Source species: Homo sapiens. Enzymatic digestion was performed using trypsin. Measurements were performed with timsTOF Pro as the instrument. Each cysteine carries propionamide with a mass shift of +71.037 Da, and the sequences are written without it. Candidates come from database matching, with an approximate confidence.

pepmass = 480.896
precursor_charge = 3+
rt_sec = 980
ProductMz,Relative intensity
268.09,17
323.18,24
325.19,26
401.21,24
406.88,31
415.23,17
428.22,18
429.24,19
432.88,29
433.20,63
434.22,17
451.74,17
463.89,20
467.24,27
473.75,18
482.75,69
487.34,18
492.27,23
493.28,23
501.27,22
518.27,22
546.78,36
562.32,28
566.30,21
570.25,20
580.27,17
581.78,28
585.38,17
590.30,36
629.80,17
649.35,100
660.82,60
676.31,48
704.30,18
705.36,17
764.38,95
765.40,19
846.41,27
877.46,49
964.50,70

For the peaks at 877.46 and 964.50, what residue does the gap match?
The match is serine (S): gap 87.04, residue mass 87.03.

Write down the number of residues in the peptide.
The peptide has 13 residues.

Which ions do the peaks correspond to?
- y8-H2O^2, 473.75
- y8^2, 482.75
- y9^2, 518.27
- y10^2, 546.78
- y4, 562.32
- y11-NH3^2, 581.78
- y11^2, 590.30
- y5, 649.35
- y6, 764.38
- y7, 877.46
- y8, 964.50

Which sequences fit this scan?
CSSGASLDSHLHR
Conf.: 99%

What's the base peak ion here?
For m/z 649.35, the assignment is y5: the last 5 residues (SHLHR), charge 1+.

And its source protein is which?
Small G protein signaling modulator 1 (SGSM1, Q2NKQ1), residues 683 to 695.